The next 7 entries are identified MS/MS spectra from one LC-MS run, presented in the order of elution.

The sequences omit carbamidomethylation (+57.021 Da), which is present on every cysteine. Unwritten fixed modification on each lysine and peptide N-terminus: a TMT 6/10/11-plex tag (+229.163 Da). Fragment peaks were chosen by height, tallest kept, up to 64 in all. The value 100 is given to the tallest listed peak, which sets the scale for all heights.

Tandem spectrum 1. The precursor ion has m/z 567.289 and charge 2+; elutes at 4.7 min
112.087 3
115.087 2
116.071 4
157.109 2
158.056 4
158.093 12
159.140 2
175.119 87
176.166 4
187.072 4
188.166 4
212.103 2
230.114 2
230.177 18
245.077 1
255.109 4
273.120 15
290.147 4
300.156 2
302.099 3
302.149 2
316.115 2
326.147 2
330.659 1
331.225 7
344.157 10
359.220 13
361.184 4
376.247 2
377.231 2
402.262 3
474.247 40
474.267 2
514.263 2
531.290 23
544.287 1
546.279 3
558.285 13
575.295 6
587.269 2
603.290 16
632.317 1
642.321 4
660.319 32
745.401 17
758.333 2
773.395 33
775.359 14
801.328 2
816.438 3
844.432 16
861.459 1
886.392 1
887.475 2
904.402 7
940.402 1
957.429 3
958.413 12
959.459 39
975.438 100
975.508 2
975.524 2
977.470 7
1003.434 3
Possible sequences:
* EDEGLADR	confident, 99%
Mods: only the fixed ones
Peak assignments:
112.087 3 R-NH3 immonium
115.087 2 ?
116.071 4 ?
157.109 2 y1-H2O
158.056 4 ?
158.093 12 y1-NH3
159.140 2 ?
175.119 87 y1
176.166 4 ?
187.072 4 internal EG
188.166 4 ?
212.103 2 ?
230.114 2 ?
230.177 18 ?
245.077 1 internal DE
255.109 4 ?
273.120 15 y2-NH3
290.147 4 y2
300.156 2 internal EGL
302.099 3 internal DEG
302.149 2 ?
316.115 2 ?
326.147 2 ?
330.659 1 ?
331.225 7 ?
344.157 10 y3-NH3
359.220 13 ?
361.184 4 y3
376.247 2 ?
377.231 2 ?
402.262 3 ?
474.247 40 b2
474.267 2 y4
514.263 2 y5-NH3
531.290 23 y5
544.287 1 ?
546.279 3 ?
558.285 13 parent-H2O 2+
575.295 6 a3
587.269 2 ?
603.290 16 b3
632.317 1 ?
642.321 4 y6-H2O
660.319 32 y6
745.401 17 ?
758.333 2 y7-NH3
773.395 33 b5
775.359 14 y7
801.328 2 ?
816.438 3 a6
844.432 16 b6
861.459 1 ?
886.392 1 ?
887.475 2 ?
904.402 7 ?
940.402 1 ?
957.429 3 ?
958.413 12 ?
959.459 39 b7
975.438 100 ?
975.508 2 ?
975.524 2 ?
977.470 7 ?
1003.434 3 ?

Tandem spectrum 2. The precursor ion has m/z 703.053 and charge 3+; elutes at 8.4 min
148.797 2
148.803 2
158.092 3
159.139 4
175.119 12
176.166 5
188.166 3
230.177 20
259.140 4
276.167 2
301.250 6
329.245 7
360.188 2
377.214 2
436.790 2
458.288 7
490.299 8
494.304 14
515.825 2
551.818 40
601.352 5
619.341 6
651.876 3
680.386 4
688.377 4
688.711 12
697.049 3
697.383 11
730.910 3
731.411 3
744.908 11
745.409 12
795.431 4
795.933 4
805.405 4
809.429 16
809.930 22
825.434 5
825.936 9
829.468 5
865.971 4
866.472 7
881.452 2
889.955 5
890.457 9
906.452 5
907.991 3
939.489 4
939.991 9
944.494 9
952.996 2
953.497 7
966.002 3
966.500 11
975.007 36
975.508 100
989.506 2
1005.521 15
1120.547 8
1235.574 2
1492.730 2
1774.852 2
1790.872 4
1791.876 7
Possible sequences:
* VEGKDDVTGEELTTR	confident, 99%
Mods: only the fixed ones
Peak assignments:
148.797 2 ?
148.803 2 ?
158.092 3 y1-NH3
159.139 4 ?
175.119 12 y1
176.166 5 ?
188.166 3 ?
230.177 20 ?
259.140 4 y2-NH3
276.167 2 y2
301.250 6 ?
329.245 7 b1
360.188 2 y3-NH3
377.214 2 y3
436.790 2 b4 2+
458.288 7 b2
490.299 8 y4
494.304 14 b5 2+
515.825 2 ?
551.818 40 b6 2+
601.352 5 b7 2+
619.341 6 y5
651.876 3 b8 2+
680.386 4 b9 2+
688.377 4 ?
688.711 12 ?
697.049 3 parent-H2O 3+
697.383 11 parent-NH3 3+
730.910 3 ?
731.411 3 ?
744.908 11 b10 2+
745.409 12 b10 2+ isotope
795.431 4 ?
795.933 4 ?
805.405 4 y7
809.429 16 b11 2+
809.930 22 b11 2+ isotope
825.434 5 y13 2+
825.936 9 y13 2+ isotope
829.468 5 ?
865.971 4 b12 2+
866.472 7 b12 2+ isotope
881.452 2 y14-NH3 2+
889.955 5 y14 2+
890.457 9 y14 2+ isotope
906.452 5 y8
907.991 3 b13-NH3 2+
939.489 4 ?
939.991 9 ?
944.494 9 ?
952.996 2 ?
953.497 7 ?
966.002 3 ?
966.500 11 ?
975.007 36 ?
975.508 100 ?
989.506 2 ?
1005.521 15 y9
1120.547 8 y10
1235.574 2 y11
1492.730 2 ?
1774.852 2 ?
1790.872 4 ?
1791.876 7 ?

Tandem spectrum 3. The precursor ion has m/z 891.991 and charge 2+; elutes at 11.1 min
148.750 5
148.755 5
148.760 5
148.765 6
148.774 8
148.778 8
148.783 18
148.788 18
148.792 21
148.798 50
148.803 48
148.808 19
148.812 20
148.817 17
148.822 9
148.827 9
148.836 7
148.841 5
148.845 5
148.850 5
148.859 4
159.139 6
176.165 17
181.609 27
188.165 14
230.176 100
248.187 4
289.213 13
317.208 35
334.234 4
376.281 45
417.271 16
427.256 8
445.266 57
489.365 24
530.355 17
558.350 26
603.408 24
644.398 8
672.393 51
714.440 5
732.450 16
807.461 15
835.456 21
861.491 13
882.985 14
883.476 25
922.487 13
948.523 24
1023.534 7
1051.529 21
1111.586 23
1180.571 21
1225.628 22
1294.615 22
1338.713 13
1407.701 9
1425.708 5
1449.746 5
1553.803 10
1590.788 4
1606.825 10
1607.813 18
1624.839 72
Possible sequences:
* SQLNYSEENLK	confident, 99%
Mods: only the fixed ones
Peak assignments:
148.750 5 ?
148.755 5 ?
148.760 5 ?
148.765 6 ?
148.774 8 ?
148.778 8 ?
148.783 18 ?
148.788 18 ?
148.792 21 ?
148.798 50 ?
148.803 48 ?
148.808 19 ?
148.812 20 ?
148.817 17 ?
148.822 9 ?
148.827 9 ?
148.836 7 ?
148.841 5 ?
148.845 5 ?
148.850 5 ?
148.859 4 ?
159.139 6 ?
176.165 17 ?
181.609 27 ?
188.165 14 ?
230.176 100 ?
248.187 4 ?
289.213 13 a1
317.208 35 b1
334.234 4 ?
376.281 45 y1
417.271 16 a2
427.256 8 b2-H2O
445.266 57 b2
489.365 24 y2
530.355 17 a3
558.350 26 b3
603.408 24 y3
644.398 8 a4
672.393 51 b4
714.440 5 y4-H2O
732.450 16 y4
807.461 15 a5
835.456 21 b5
861.491 13 y5
882.985 14 parent-H2O 2+
883.476 25 parent-NH3 2+
922.487 13 b6
948.523 24 y6
1023.534 7 a7
1051.529 21 b7
1111.586 23 y7
1180.571 21 b8
1225.628 22 y8
1294.615 22 b9
1338.713 13 y9
1407.701 9 b10
1425.708 5 ?
1449.746 5 y10-NH3
1553.803 10 ?
1590.788 4 ?
1606.825 10 ?
1607.813 18 ?
1624.839 72 ?

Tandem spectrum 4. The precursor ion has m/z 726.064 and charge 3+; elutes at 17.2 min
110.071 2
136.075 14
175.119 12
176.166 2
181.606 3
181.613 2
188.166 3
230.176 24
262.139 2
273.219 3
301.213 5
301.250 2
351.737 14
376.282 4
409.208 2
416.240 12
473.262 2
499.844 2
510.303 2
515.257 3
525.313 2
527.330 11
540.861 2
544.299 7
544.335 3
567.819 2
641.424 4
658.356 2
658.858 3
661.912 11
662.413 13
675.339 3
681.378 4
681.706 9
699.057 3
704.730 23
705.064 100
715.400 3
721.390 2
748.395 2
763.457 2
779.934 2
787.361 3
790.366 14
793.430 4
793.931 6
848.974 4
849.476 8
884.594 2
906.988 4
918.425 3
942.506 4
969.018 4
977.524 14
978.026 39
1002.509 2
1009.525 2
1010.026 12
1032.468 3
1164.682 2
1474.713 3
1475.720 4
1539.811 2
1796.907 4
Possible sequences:
* ADGAMDAGNM(ox)LKPALAR	probable, 90%
Mods: oxidation on M10
Peak assignments:
110.071 2 ?
136.075 14 ?
175.119 12 y1
176.166 2 ?
181.606 3 ?
181.613 2 ?
188.166 3 ?
230.176 24 ?
262.139 2 ?
273.219 3 a1
301.213 5 b1
301.250 2 ?
351.737 14 ?
376.282 4 ?
409.208 2 ?
416.240 12 b2
473.262 2 b3
499.844 2 ?
510.303 2 y5-NH3
515.257 3 ?
525.313 2 ?
527.330 11 y5
540.861 2 ?
544.299 7 b4
544.335 3 ?
567.819 2 ?
641.424 4 ?
658.356 2 ?
658.858 3 ?
661.912 11 ?
662.413 13 ?
675.339 3 b5
681.378 4 ?
681.706 9 ?
699.057 3 ?
704.730 23 parent-CH4SO 3+
705.064 100 ?
715.400 3 ?
721.390 2 ?
748.395 2 ?
763.457 2 ?
779.934 2 ?
787.361 3 ?
790.366 14 b6
793.430 4 ?
793.931 6 ?
848.974 4 ?
849.476 8 ?
884.594 2 y6
906.988 4 ?
918.425 3 b8
942.506 4 ?
969.018 4 ?
977.524 14 ?
978.026 39 ?
1002.509 2 ?
1009.525 2 ?
1010.026 12 ?
1032.468 3 b9
1164.682 2 ?
1474.713 3 ?
1475.720 4 ?
1539.811 2 ?
1796.907 4 ?

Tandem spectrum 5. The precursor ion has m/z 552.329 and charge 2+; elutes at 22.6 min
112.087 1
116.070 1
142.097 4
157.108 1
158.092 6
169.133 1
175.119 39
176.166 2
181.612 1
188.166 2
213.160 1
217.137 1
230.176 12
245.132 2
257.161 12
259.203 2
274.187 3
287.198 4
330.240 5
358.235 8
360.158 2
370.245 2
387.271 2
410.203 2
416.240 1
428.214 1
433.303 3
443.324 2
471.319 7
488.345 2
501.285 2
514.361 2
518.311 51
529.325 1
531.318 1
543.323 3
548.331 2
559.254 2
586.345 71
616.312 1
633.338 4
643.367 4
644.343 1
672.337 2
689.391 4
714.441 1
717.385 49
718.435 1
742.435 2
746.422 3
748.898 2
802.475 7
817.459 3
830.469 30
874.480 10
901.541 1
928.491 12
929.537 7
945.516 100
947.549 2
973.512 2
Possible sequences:
* GAIDMIVR	confident, 99%
Mods: only the fixed ones
Peak assignments:
112.087 1 R-NH3 immonium
116.070 1 ?
142.097 4 ?
157.108 1 y1-H2O
158.092 6 y1-NH3
169.133 1 ?
175.119 39 y1
176.166 2 ?
181.612 1 ?
188.166 2 ?
213.160 1 internal IV
217.137 1 internal MI-CO
230.176 12 ?
245.132 2 internal MI
257.161 12 y2-NH3
259.203 2 ?
274.187 3 y2
287.198 4 ?
330.240 5 ?
358.235 8 ?
360.158 2 internal IDM
370.245 2 y3-NH3
387.271 2 y3
410.203 2 ?
416.240 1 ?
428.214 1 ?
433.303 3 ?
443.324 2 ?
471.319 7 ?
488.345 2 ?
501.285 2 y4-NH3
514.361 2 ?
518.311 51 y4
529.325 1 ?
531.318 1 ?
543.323 3 parent-H2O 2+
548.331 2 ?
559.254 2 ?
586.345 71 b4
616.312 1 y5-NH3
633.338 4 y5
643.367 4 ?
644.343 1 ?
672.337 2 ?
689.391 4 ?
714.441 1 ?
717.385 49 b5
718.435 1 ?
742.435 2 ?
746.422 3 y6
748.898 2 ?
802.475 7 a6
817.459 3 y7
830.469 30 b6
874.480 10 ?
901.541 1 a7
928.491 12 ?
929.537 7 b7
945.516 100 ?
947.549 2 ?
973.512 2 ?

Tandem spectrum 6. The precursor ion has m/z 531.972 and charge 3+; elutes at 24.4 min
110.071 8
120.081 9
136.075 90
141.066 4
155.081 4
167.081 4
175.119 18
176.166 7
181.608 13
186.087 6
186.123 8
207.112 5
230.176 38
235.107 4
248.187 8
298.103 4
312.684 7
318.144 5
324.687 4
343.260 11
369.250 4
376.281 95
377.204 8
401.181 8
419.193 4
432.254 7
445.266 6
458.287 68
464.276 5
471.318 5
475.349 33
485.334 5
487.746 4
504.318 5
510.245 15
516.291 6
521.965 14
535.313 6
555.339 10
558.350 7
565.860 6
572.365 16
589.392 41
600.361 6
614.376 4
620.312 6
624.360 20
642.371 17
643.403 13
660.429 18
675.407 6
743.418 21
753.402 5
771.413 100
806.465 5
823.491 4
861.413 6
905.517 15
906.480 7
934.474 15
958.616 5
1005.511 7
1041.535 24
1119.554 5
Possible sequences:
* LDPSEYANVK	confident, 99%
Mods: only the fixed ones
Peak assignments:
110.071 8 ?
120.081 9 ?
136.075 90 Y immonium
141.066 4 ?
155.081 4 ?
167.081 4 ?
175.119 18 ?
176.166 7 ?
181.608 13 ?
186.087 6 internal AN
186.123 8 ?
207.112 5 internal YA-CO
230.176 38 ?
235.107 4 internal YA
248.187 8 ?
298.103 4 ?
312.684 7 ?
318.144 5 ?
324.687 4 ?
343.260 11 b1
369.250 4 ?
376.281 95 y1
377.204 8 ?
401.181 8 ?
419.193 4 ?
432.254 7 ?
445.266 6 ?
458.287 68 b2
464.276 5 ?
471.318 5 ?
475.349 33 y2
485.334 5 ?
487.746 4 ?
504.318 5 ?
510.245 15 ?
516.291 6 ?
521.965 14 ?
535.313 6 ?
555.339 10 b3
558.350 7 ?
565.860 6 ?
572.365 16 y3-NH3
589.392 41 y3
600.361 6 ?
614.376 4 a4
620.312 6 ?
624.360 20 b4-H2O
642.371 17 b4
643.403 13 y4-NH3
660.429 18 y4
675.407 6 ?
743.418 21 a5
753.402 5 b5-H2O
771.413 100 b5
806.465 5 y5-NH3
823.491 4 y5
861.413 6 ?
905.517 15 ?
906.480 7 a6
934.474 15 b6
958.616 5 ?
1005.511 7 b7
1041.535 24 ?
1119.554 5 b8

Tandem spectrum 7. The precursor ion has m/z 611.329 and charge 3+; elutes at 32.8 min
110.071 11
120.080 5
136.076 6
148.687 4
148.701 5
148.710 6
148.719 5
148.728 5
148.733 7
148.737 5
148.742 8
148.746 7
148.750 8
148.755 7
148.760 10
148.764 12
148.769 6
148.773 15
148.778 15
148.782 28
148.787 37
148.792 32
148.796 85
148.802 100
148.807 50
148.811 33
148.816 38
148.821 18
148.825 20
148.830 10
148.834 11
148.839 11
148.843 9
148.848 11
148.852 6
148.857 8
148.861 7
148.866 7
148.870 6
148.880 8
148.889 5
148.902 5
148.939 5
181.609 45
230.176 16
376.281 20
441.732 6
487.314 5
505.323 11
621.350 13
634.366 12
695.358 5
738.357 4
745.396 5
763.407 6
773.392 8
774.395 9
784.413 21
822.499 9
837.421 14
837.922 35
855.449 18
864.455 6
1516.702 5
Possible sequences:
* EVYYALTEEEK	probable, 90%
Mods: only the fixed ones
Peak assignments:
110.071 11 ?
120.080 5 ?
136.076 6 Y immonium
148.687 4 ?
148.701 5 ?
148.710 6 ?
148.719 5 ?
148.728 5 ?
148.733 7 ?
148.737 5 ?
148.742 8 ?
148.746 7 ?
148.750 8 ?
148.755 7 ?
148.760 10 ?
148.764 12 ?
148.769 6 ?
148.773 15 ?
148.778 15 ?
148.782 28 ?
148.787 37 ?
148.792 32 ?
148.796 85 ?
148.802 100 ?
148.807 50 ?
148.811 33 ?
148.816 38 ?
148.821 18 ?
148.825 20 ?
148.830 10 ?
148.834 11 ?
148.839 11 ?
148.843 9 ?
148.848 11 ?
148.852 6 ?
148.857 8 ?
148.861 7 ?
148.866 7 ?
148.870 6 ?
148.880 8 ?
148.889 5 ?
148.902 5 ?
148.939 5 ?
181.609 45 ?
230.176 16 ?
376.281 20 y1
441.732 6 ?
487.314 5 y2-H2O
505.323 11 y2
621.350 13 b3
634.366 12 y3
695.358 5 ?
738.357 4 ?
745.396 5 y4-H2O
763.407 6 y4
773.392 8 ?
774.395 9 ?
784.413 21 b4
822.499 9 ?
837.421 14 ?
837.922 35 ?
855.449 18 b5
864.455 6 y5
1516.702 5 ?

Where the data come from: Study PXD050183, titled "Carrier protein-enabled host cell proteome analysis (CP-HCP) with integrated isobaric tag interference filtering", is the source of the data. Taxonomy: Escherichia coli. Experimental condition: strain: DH5-alpha; material: cell lysate digest; medium: LB broth. Digestion protease: trypsin. The measurements used Orbitrap Fusion as the mass spectrometer and HCD for fragmentation.